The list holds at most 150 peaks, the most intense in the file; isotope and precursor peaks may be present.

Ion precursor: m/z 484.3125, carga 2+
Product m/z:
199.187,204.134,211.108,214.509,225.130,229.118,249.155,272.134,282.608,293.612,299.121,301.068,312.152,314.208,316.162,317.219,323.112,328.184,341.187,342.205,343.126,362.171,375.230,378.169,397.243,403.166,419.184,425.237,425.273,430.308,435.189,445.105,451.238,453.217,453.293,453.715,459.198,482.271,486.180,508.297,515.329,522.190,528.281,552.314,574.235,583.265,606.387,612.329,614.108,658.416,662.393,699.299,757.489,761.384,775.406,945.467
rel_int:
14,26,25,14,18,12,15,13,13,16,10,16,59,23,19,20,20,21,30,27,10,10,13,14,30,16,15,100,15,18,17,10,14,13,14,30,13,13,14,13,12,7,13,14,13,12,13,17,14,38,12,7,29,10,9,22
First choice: LPVDLLIGK, firm
Theoretical neutral mass: 966.6114 Da
Share of listed intensity explained: 28%
Cleavages seen: 6 of 8
Residues the ladder does not order: L1-P2, G8-K9
Peaks accounted for: 204.134 (y2); 317.219 (y3); 430.308 (y4); 658.416 (y6); 757.489 (y7); 425.237 (b4); 397.243 (a4); 342.205 (int(DLL))

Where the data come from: Sample species: Arabidopsis thaliana. Recorded for this sample: extract: IgG bead affinity purification, in-gel tryptic digest. Digest: trypsin. Measurements were performed with maXis as the instrument.